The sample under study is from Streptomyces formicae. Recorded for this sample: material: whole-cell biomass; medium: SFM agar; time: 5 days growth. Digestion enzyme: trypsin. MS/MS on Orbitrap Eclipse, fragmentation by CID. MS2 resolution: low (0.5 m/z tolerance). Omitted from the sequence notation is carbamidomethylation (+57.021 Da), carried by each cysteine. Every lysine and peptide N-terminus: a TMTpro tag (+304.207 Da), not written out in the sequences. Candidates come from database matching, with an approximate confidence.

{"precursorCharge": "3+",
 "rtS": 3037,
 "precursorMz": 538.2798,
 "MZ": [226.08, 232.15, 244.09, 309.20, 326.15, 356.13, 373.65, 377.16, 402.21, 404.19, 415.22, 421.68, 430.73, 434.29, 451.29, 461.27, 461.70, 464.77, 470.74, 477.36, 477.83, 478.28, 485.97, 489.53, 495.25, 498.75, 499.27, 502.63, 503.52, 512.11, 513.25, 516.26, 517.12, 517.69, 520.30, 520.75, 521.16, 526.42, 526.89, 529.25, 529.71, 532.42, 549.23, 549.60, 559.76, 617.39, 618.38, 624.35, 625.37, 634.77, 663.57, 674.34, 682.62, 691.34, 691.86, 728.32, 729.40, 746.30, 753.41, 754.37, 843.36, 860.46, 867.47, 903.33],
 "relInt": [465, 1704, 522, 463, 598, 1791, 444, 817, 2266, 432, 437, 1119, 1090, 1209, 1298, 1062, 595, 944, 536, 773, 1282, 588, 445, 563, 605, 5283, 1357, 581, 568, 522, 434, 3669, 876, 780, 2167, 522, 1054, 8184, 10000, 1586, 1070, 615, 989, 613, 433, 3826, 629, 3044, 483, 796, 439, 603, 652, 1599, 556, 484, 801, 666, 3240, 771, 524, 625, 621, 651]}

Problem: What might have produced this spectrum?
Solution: {"VGYENETNGLGR": "99%"}

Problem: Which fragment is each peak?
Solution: 232.15 = y2, 309.20 = y6 2+, 373.65 = y7 2+, 377.16 = b4 2+, 402.21 = y4, 404.19 = b1, 421.68 = y8-H2O 2+, 430.73 = y8 2+, 434.29 = b5 2+, 461.27 = b2, 495.25 = y9 2+, 498.75 = b6 2+, 516.26 = y5, 517.12 = y5 iso1, 549.23 = b7 2+, 617.39 = y6, 618.38 = y6 iso1, 624.35 = b3, 625.37 = b3 iso1, 634.77 = b9 2+, 691.34 = b10 2+, 728.32 = y7-H2O, 746.30 = y7, 753.41 = b4, 754.37 = b4 iso1, 860.46 = y8, 867.47 = b5

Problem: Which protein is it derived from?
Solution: Large secreted protein (KY5_7925, A0A291QN84), residues 361 to 372.